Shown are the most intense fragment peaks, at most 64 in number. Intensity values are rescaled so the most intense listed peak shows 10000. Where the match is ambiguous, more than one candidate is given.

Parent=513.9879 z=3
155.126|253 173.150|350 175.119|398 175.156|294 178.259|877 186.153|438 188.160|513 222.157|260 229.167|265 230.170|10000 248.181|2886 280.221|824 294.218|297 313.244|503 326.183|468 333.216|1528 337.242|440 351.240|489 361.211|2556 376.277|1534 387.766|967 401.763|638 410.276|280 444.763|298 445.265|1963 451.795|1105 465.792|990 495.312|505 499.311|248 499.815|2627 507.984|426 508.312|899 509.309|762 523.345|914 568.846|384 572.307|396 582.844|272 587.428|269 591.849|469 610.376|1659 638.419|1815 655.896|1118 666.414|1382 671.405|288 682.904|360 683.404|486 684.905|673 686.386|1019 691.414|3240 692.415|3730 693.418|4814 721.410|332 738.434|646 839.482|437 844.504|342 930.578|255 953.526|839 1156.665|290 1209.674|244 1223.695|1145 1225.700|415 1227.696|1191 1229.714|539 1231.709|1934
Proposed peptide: (+229.16)-K(+229.16)NTQSFK(+229.16)
P(correct): 99%
Chemical formula: C61[13C]12H121N14[15N]3O18; Monoisotopic mass: 1538.9389 Da; Matched intensity: 35%
Fragment annotation: {"cleaved tag": 230.170, "y4-NH3++": 361.211, "y3": 610.376, "y1": 376.277, "b4++": 465.792, "y2": 523.345, "parent-NH3+++": 508.312, "y6": 953.526, "b5++": 509.309, "y4": 738.434, "b3++": 401.763, "b2++": 351.240, "y5": 839.482, "parent-H2O+++": 507.984, "y4-NH3": 721.410, "b1++": 294.218, "b6++": 582.844, "b1": 587.428, "b4": 930.578}

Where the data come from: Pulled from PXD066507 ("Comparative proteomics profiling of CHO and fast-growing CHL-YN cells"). The sample is from Cricetulus griseus. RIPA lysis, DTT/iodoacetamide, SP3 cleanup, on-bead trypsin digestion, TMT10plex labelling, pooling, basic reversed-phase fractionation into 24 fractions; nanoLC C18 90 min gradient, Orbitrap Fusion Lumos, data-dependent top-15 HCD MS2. The sample: tmt channels: CHO-K1-IgG cells, CHL-YN-IgG cells, lung tissue (triplicates); fraction: 24. Digestion was done with trypsin. Tandem mass spectra were obtained on Orbitrap Fusion Lumos by means of HCD fragmentation.